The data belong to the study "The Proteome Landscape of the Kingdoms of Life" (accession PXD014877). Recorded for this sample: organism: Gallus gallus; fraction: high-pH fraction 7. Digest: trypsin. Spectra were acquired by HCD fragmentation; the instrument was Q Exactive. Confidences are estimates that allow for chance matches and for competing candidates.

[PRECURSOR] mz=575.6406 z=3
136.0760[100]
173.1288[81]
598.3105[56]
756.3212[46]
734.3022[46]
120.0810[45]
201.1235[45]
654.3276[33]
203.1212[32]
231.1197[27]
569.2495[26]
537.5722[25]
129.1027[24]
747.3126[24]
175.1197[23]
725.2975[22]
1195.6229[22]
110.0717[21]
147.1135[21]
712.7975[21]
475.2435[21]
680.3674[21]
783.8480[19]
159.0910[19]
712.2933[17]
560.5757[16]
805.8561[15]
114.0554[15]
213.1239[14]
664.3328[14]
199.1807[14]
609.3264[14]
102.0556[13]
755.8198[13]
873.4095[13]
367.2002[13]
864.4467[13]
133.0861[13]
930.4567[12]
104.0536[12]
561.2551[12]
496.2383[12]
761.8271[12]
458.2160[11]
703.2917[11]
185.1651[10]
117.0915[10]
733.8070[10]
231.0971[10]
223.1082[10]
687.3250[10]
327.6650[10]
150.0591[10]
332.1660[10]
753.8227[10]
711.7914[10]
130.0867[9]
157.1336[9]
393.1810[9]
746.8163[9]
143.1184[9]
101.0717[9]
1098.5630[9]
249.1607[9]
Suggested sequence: TVMVVPADGIHVIMDK [90%]
Formula: C76H129N19O22S2; Calculated monoisotopic mass: 1723.9001 Da; From protein: Protein BCCIP homolog (BCCIP, E1BUA8); Stretches of unproven order: T1-V2, A7-I13, M14-D15
Peaks accounted for:
136.0760[100] [?]
173.1288[81] [a2]
598.3105[56] [y11++]
756.3212[46] [?]
734.3022[46] [?]
120.0810[45] [?]
201.1235[45] [b2]
654.3276[33] [?]
203.1212[32] [?]
231.1197[27] [?]
569.2495[26] [?]
537.5722[25] [?]
129.1027[24] [y1-H2O]
747.3126[24] [?]
175.1197[23] [?]
725.2975[22] [?]
1195.6229[22] [y11]
110.0717[21] [H immonium]
147.1135[21] [y1]
712.7975[21] [?]
475.2435[21] [?]
680.3674[21] [?]
783.8480[19] [?]
159.0910[19] [?]
712.2933[17] [?]
560.5757[16] [?]
805.8561[15] [?]
114.0554[15] [?]
213.1239[14] [?]
664.3328[14] [?]
199.1807[14] [?]
609.3264[14] [?]
102.0556[13] [?]
755.8198[13] [?]
873.4095[13] [?]
367.2002[13] [?]
864.4467[13] [?]
133.0861[13] [?]
930.4567[12] [?]
104.0536[12] [M immonium]
561.2551[12] [?]
496.2383[12] [?]
761.8271[12] [?]
458.2160[11] [?]
703.2917[11] [?]
185.1651[10] [?]
117.0915[10] [?]
733.8070[10] [?]
231.0971[10] [?]
223.1082[10] [?]
687.3250[10] [?]
327.6650[10] [?]
150.0591[10] [?]
332.1660[10] [b3]
753.8227[10] [?]
711.7914[10] [?]
130.0867[9] [y1-NH3]
157.1336[9] [?]
393.1810[9] [y3]
746.8163[9] [?]
143.1184[9] [?]
101.0717[9] [?]
1098.5630[9] [y10]
249.1607[9] [?]